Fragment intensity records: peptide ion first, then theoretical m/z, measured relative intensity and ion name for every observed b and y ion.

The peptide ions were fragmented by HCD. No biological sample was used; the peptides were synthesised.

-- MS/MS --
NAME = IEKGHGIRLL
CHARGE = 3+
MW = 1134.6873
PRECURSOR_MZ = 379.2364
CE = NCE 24
# m/z, height, label
243.134, 5, b2+
283.158, 3, b5++
354.729, 5, y6++
383.240, 7, y7++
401.287, 2, y3+
446.262, 3, b8++
447.288, 46, y8++
502.804, 43, b9++
511.809, 100, y9++
514.371, 3, y4+
571.393, 14, y5+
708.452, 2, y6+
765.473, 8, y7+

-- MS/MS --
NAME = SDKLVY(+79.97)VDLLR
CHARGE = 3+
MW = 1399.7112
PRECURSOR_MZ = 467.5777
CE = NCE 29
# m/z, height, label
175.119, 23, y1+
288.203, 29, y2+
331.161, 10, b3+
393.675, 4, b6++
401.287, 54, y3+
444.245, 22, b4+
516.314, 100, y4+
543.314, 33, b5+
599.833, 10, y9++
615.382, 31, y5+
657.347, 4, y10++
786.343, 42, b6+
858.412, 31, y6+
885.412, 5, b7+
957.481, 4, y7+
1000.439, 4, b8+
1070.565, 5, y8+

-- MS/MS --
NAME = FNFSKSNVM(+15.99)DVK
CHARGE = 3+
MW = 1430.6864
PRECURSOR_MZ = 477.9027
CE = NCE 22
# m/z, height, label
147.113, 4, y1+
246.181, 23, y2+
262.119, 31, b2+
304.160, 2, y5++
361.208, 1, y3+
404.697, 2, y7++
409.187, 3, b3+
468.745, 7, y8++
508.244, 7, y4+
512.261, 21, y9++
585.795, 100, y10++
593.763, 7, b10++
607.312, 3, y5+
642.816, 48, y11++
721.355, 1, y6+
808.387, 7, y7+

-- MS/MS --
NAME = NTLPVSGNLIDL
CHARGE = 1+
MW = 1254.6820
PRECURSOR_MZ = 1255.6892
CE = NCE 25
# m/z, height, label
216.098, 2, b2+
329.182, 5, b3+
426.235, 3, b4+
525.303, 3, b5+
612.335, 3, b6+
669.357, 3, b7+
731.393, 12, y7+
783.400, 7, b8+
896.484, 29, b9+
927.515, 100, y9+
1009.568, 23, b10+
1040.599, 15, y10+
1124.595, 12, b11+
1141.646, 1, y11+

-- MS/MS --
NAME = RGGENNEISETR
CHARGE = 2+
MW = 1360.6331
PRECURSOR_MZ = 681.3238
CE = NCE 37
# m/z, height, label
175.119, 39, y1+
214.130, 1, b2+
276.167, 100, y2+
314.644, 2, b6++
379.165, 6, b7++
400.194, 12, b4+
405.209, 3, y3+
435.707, 1, b8++
479.223, 3, b9++
492.241, 10, y4+
514.237, 7, b5+
605.325, 20, y5+
628.280, 12, b6+
734.368, 5, y6+
757.322, 47, b7+
848.411, 7, y7+
870.406, 14, b8+
957.438, 11, b9+
962.454, 12, y8+
1086.481, 43, b10+
1091.496, 1, y9+
1148.518, 6, y10+
1187.529, 7, b11+
1205.539, 25, y11+

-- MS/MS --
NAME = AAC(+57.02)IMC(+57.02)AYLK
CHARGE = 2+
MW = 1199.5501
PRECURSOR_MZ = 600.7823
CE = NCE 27
# m/z, height, label
143.081, 14, b2+
147.113, 13, y1+
260.197, 10, y2+
303.112, 44, b3+
416.196, 6, b4+
423.260, 8, y3+
494.297, 7, y4+
529.745, 37, y8++
565.264, 3, y9++
654.328, 29, y5+
785.368, 100, y6+
898.453, 60, y7+
1058.483, 34, y8+
1129.520, 1, y9+

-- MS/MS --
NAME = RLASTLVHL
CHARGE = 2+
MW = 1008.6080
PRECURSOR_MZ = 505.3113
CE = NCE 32
# m/z, height, label
132.102, 1, y1+
269.161, 51, y2+
368.229, 3, y3+
439.764, 23, b8++
529.309, 7, b5+
642.393, 32, b6+
741.462, 100, b7+
878.521, 1, b8+

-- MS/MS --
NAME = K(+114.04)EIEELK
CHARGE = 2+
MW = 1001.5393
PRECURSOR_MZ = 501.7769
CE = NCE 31
# m/z, height, label
147.113, 60, y1+
260.197, 81, y2+
372.188, 30, b2+
389.239, 21, y3+
485.272, 20, b3+
518.282, 35, y4+
614.314, 11, b4+
631.366, 100, y5+
743.357, 26, b5+
760.409, 62, y6+
856.441, 11, b6+

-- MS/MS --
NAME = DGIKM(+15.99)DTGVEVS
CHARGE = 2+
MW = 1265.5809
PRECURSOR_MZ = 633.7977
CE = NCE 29
# m/z, height, label
106.050, 14, y1+
173.056, 2, b2+
205.118, 53, y2+
286.140, 15, b3+
334.161, 9, y3+
389.176, 3, b7++
414.235, 2, b4+
417.687, 15, b8++
467.221, 32, b9++
531.742, 73, b10++
561.270, 6, b5+
581.276, 5, b11++
676.297, 7, b6+
777.345, 42, b7+
834.366, 64, b8+
933.435, 58, b9+
981.456, 6, y9+
1062.477, 100, b10+

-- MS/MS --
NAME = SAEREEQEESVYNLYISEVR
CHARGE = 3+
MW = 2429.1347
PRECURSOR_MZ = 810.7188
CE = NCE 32
# m/z, height, label
159.076, 6, b2+
175.119, 14, y1+
274.187, 26, y2+
288.119, 1, b3+
403.230, 9, y3+
415.686, 4, b7++
444.220, 4, b4+
480.207, 10, b8++
490.262, 45, y4+
544.728, 12, b9++
573.263, 4, b5+
588.244, 15, b10++
603.346, 61, y5+
637.778, 1, b11++
702.305, 18, b6+
719.310, 1, b12++
766.409, 100, y6+
830.364, 26, b7+
832.874, 18, b14++
879.493, 33, y7+
959.406, 22, b8+
993.536, 52, y8+
1088.449, 20, b9+
1156.600, 51, y9+
1175.481, 29, b10+
1255.668, 7, y10+
1274.550, 31, b11+
1342.700, 7, y11+
1437.613, 5, b12+
1551.656, 4, b13+

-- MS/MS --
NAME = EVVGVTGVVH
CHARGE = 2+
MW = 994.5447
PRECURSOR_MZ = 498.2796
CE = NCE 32
# m/z, height, label
156.077, 88, y1+
229.118, 61, b2+
255.145, 73, y2+
256.645, 2, y5++
306.179, 3, y6++
328.187, 3, b3+
354.214, 6, y3+
384.224, 4, y8++
385.208, 9, b4+
411.235, 28, y4+
512.283, 84, y5+
611.351, 17, y6+
668.373, 100, y7+
767.441, 51, y8+

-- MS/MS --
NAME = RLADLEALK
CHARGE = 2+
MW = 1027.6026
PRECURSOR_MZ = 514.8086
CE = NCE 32
# m/z, height, label
147.113, 60, y1+
260.197, 26, y2+
331.234, 18, y3+
349.695, 7, b6++
385.214, 5, b7++
456.257, 43, b4+
460.277, 2, y4+
569.341, 22, b5+
573.361, 11, y5+
698.383, 79, b6+
759.425, 2, y7+
769.420, 100, b7+
872.509, 2, y8+
882.504, 39, b8+

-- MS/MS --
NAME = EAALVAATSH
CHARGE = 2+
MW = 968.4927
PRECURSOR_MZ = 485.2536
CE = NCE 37
# m/z, height, label
156.077, 100, y1+
201.087, 45, b2+
243.109, 65, y2+
272.124, 43, b3+
344.156, 39, y3+
385.208, 6, b4+
415.194, 33, y4+
486.231, 64, y5+
585.299, 43, y6+
698.383, 11, y7+
769.420, 7, y8+
840.457, 5, y9+